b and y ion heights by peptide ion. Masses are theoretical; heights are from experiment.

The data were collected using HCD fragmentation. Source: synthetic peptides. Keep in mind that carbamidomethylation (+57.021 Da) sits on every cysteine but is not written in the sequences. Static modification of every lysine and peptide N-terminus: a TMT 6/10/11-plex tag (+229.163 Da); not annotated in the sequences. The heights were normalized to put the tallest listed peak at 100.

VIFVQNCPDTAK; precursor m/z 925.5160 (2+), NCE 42
<pre>
329.239 (100.00) <b_1>
376.276 (32.01) <y_1>
442.323 (75.00) <b_2>
447.313 (16.00) <y_2>
548.361 (34.01) <y_3>
589.391 (58.01) <b_3>
663.387 (5.00) <y_4>
688.460 (21.00) <b_4>
760.440 (29.00) <y_5>
816.518 (9.00) <b_5>
920.471 (7.00) <y_6>
930.561 (6.00) <b_6>
1034.514 (5.00) <y_7>
1090.592 (1.00) <b_7>
1162.572 (4.00) <y_8>
</pre>

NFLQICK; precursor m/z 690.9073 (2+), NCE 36
<pre>
344.213 (74.02) <b_1>
376.276 (38.99) <y_1>
491.282 (77.00) <b_2>
536.306 (81.98) <y_2>
604.366 (62.01) <b_3>
649.390 (60.01) <y_3>
732.424 (100.00) <b_4>
777.449 (58.98) <y_4>
845.508 (41.99) <b_5>
890.533 (41.99) <y_5>
1005.539 (14.00) <b_6>
1037.602 (35.01) <y_6>
</pre>

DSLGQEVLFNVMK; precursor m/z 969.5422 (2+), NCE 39
<pre>
345.197 (50.98) <b_1>
376.276 (64.99) <y_1>
432.229 (48.00) <b_2>
507.316 (60.99) <y_2>
545.313 (37.01) <b_3>
602.335 (29.00) <b_4>
606.385 (25.00) <y_3>
720.428 (36.01) <y_4>
730.393 (40.99) <b_5>
859.436 (100.00) <b_6>
867.496 (40.99) <y_5>
958.504 (64.99) <b_7>
980.580 (38.99) <y_6>
1071.588 (41.99) <b_8>
1079.648 (12.00) <y_7>
1208.691 (11.00) <y_8>
1218.657 (18.99) <b_9>
1332.700 (27.00) <b_10>
1336.750 (7.00) <y_9>
1393.771 (11.00) <y_10>
1431.768 (11.00) <b_11>
</pre>

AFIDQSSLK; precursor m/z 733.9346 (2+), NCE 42
<pre>
301.207 (100.00) <b_1>
376.276 (47.00) <y_1>
448.276 (56.98) <b_2>
489.360 (13.00) <y_2>
561.360 (14.00) <b_3>
576.392 (12.00) <y_3>
663.424 (11.00) <y_4>
676.387 (38.99) <b_4>
791.482 (11.00) <y_5>
804.445 (9.00) <b_5>
891.477 (6.00) <b_6>
906.509 (8.00) <y_6>
978.509 (5.00) <b_7>
1019.593 (3.00) <y_7>
1091.593 (1.00) <b_8>
1166.662 (2.00) <y_8>
</pre>

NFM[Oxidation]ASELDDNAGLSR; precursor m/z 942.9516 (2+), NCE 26
<pre>
617.337 (100.00) <y_6>
732.363 (100.00) <y_7>
1153.540 (33.33) <b_8>
1268.567 (66.65) <b_9>
</pre>

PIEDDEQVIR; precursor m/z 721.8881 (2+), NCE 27
<pre>
175.119 (93.02) <y_1>
288.203 (10.00) <y_2>
327.223 (2.00) <b_1>
387.271 (8.00) <y_3>
440.307 (28.00) <b_2>
515.330 (33.01) <y_4>
569.350 (27.00) <b_3>
644.373 (100.00) <y_5>
684.377 (50.00) <b_4>
759.400 (39.99) <y_6>
799.404 (64.01) <b_5>
874.427 (9.00) <y_7>
928.446 (15.00) <b_6>
1003.469 (7.00) <y_8>
1056.505 (13.00) <b_7>
1116.553 (4.00) <y_9>
1155.573 (12.00) <b_8>
1268.657 (12.00) <b_9>
</pre>

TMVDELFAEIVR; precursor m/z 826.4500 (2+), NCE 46
<pre>
175.119 (85.01) <y_1>
274.187 (15.00) <y_2>
331.218 (52.00) <b_1>
387.271 (27.00) <y_3>
462.258 (37.99) <b_2>
516.314 (5.00) <y_4>
561.327 (20.00) <b_3>
587.351 (8.00) <y_5>
676.354 (74.02) <b_4>
734.420 (7.00) <y_6>
805.396 (100.00) <b_5>
847.504 (14.00) <y_7>
918.480 (47.00) <b_6>
976.546 (24.00) <y_8>
1065.549 (12.00) <b_7>
1091.573 (5.00) <y_9>
1136.586 (6.00) <b_8>
1190.642 (3.00) <y_10>
1265.629 (3.00) <b_9>
1321.682 (3.00) <y_11>
</pre>

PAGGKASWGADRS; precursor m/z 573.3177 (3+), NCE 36
<pre>
106.050 (5.06) <y_1>
262.151 (79.74) <y_2>
398.260 (12.66) <b_2>
435.284 (10.13) <b_5^2+>
455.282 (5.06) <b_3>
470.803 (22.79) <b_6^2+>
505.237 (8.86) <y_5>
514.319 (39.23) <b_7^2+>
607.358 (21.52) <b_8^2+>
632.336 (3.80) <y_10^2+>
635.869 (29.13) <b_9^2+>
660.847 (22.79) <y_11^2+>
671.388 (29.13) <b_10^2+>
696.365 (16.46) <y_12^2+>
728.901 (100.00) <b_11^2+>
778.348 (10.13) <y_7>
849.385 (6.33) <y_8>
</pre>